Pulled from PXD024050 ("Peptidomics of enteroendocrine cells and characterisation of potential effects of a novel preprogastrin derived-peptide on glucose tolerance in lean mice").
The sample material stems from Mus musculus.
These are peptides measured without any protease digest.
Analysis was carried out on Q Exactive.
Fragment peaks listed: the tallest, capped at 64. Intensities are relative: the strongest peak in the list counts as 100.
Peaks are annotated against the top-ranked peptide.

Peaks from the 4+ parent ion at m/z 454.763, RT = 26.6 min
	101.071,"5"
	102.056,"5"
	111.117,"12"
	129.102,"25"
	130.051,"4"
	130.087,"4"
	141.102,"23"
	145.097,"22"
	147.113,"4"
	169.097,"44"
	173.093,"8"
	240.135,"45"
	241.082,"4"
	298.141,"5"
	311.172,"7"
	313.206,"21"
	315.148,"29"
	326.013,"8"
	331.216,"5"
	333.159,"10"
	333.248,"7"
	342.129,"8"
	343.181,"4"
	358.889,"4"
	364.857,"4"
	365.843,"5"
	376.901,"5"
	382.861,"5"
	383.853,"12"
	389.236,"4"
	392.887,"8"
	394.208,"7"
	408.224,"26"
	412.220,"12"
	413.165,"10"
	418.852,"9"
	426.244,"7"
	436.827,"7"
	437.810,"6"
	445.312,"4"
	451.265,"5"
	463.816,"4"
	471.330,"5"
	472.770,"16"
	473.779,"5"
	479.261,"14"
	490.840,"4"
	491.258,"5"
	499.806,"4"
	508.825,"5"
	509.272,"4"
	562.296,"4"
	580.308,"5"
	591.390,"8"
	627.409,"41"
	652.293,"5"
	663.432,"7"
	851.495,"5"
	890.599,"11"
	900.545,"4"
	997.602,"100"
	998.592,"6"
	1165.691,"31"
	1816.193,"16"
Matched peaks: 147.11 y1, 471.33 y4, 900.55 y8, 997.60 y9, 1165.69 y11, 389.24 y11³⁺, 173.09 b2, 412.22 b5, 509.27 b6, 580.31 b7, 129.10 y1-H2O, 130.09 y1-NH3, 394.21 b5-H2O, 491.26 b6-H2O, 562.30 b7-H2O, 145.10 a2, 240.14 int(APA), 298.14 int(PAE), 311.17 int(APAA), 408.22 int(PAAPA), 479.26 int(PAAPAA), 102.06 imm E
Putative peptide: TAPAAPAAPAPAEKTPVKK, near certain
Modifications: none; Formula: C82H138N22O24; Calculated mass: 1815.0254 Da; Cleavages seen: 9 of 18; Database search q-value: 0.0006; Protein match: Histone H1.4 (H1-4, P43274); Species: Mus musculus; Residues whose order the peaks leave open: T1-A2, P3-A5, P9-A10, A12-T15, P16-K18